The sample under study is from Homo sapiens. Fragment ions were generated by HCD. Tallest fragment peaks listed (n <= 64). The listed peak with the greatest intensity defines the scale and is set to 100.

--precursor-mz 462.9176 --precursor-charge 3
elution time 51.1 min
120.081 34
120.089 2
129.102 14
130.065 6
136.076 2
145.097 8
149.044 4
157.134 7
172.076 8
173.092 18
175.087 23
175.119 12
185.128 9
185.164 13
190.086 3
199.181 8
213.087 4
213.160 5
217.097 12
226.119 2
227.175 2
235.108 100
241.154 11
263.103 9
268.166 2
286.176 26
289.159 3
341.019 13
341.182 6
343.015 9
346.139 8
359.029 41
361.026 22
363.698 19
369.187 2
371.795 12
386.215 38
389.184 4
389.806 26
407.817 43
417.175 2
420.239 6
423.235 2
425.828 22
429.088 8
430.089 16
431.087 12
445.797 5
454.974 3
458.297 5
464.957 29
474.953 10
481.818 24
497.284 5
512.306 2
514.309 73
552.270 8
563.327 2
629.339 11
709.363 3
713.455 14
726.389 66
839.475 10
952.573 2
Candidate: DFTAILPDKPNR - 0.99
Modified residues: none
Chemical formula: C62H99N17O19
Calculated monoisotopic mass: 1385.7303 Da
Precursor error: +0.5 ppm
Matched intensity: 53%
Species: Homo sapiens
Annotation:
- 175.12: y(1)
- 289.16: y(2)
- 386.22: y(3)
- 514.31: y(4)
- 629.34: y(5)
- 726.39: y(6)
- 363.70: y(6) 2+
- 839.48: y(7)
- 420.24: y(7) 2+
- 512.31: y(9) 2+
- 263.10: b(2)
- 369.19: y(3)-NH3
- 497.28: y(4)-NH3
- 709.36: y(6)-NH3
- 346.14: b(3)-H2O
- 417.18: b(4)-H2O
- 235.11: a(2)
- 145.10: internal TA-CO
- 157.13: internal AI-CO
- 173.09: internal TA
- 185.13: internal AI
- 199.18: internal IL-CO
- 213.09: internal PD
- 227.18: internal IL
- 268.17: internal TAI-H2O
- 286.18: internal TAI
- 341.18: internal PDK
- 120.08: F immonium